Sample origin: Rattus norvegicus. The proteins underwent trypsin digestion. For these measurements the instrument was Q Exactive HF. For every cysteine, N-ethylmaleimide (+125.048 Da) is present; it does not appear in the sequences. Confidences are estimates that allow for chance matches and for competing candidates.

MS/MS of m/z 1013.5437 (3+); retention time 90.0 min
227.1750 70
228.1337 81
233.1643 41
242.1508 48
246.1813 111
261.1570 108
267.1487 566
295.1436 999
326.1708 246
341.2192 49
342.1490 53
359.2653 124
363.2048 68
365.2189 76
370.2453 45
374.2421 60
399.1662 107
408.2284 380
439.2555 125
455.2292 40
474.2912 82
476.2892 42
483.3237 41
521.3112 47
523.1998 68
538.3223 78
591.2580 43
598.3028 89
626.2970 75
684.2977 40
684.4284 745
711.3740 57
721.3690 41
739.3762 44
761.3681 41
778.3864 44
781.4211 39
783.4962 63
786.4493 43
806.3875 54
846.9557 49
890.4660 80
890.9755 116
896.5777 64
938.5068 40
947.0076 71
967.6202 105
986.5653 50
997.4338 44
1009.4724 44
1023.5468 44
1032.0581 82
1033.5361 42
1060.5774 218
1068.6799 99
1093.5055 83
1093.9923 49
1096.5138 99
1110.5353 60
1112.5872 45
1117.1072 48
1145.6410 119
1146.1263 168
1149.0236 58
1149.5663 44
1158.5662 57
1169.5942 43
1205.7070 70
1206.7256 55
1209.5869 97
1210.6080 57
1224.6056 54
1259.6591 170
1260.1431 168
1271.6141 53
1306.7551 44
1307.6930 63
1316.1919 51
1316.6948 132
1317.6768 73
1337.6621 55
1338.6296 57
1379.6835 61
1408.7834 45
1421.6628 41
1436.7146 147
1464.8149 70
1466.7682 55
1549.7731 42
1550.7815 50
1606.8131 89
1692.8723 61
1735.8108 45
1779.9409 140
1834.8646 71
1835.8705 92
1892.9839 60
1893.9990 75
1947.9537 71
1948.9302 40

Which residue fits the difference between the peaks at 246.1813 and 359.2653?
That is a gap of 113.0840, so it matches leucine or isoleucine (L/I) (residue mass 113.0841).

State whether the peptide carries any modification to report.
No modification to report.

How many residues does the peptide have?
Residue count: 27.

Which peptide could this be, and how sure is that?
1) FFILCGLGGIISCGTTHTALVPLDLVK	0.99

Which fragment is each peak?
246.1813: y2; 359.2653: y3; 474.2912: y4; 684.4284: y6; 783.4962: y7; 896.5777: y8; 967.6202: y9; 1068.6799: y10; 1205.7070: y11; 1306.7551: y12; 1464.8149: y14; 1692.8723: y15; 846.9557: y15^2+; 1779.9409: y16; 890.4660: y16^2+; 1892.9839: y17; 947.0076: y17^2+; 1032.0581: y19^2+; 1060.5774: y20^2+; 1117.1072: y21^2+; 1145.6410: y22^2+; 1259.6591: y23^2+; 1316.1919: y24^2+; 295.1436: b2; 408.2284: b3; 521.3112: b4; 806.3875: b6; 1033.5361: b9; 938.5068: y17-NH3^2+; 1023.5468: y19-NH3^2+; 1307.6930: y24-NH3^2+; 267.1487: a2; 227.1750: int(IL); 228.1337: int(GLG); 233.1643: int(FI-CO); 261.1570: int(FI); 326.1708: int(PLD); 341.2192: int(LGGI); 342.1490: int(LC); 374.2421: int(FIL); 399.1662: int(LCG); 439.2555: int(PLDL); 455.2292: int(ILC); 538.3223: int(PLDLV); 890.9755: y16^2+ iso1; 1316.6948: y24^2+ iso1; 1893.9990: y17 iso1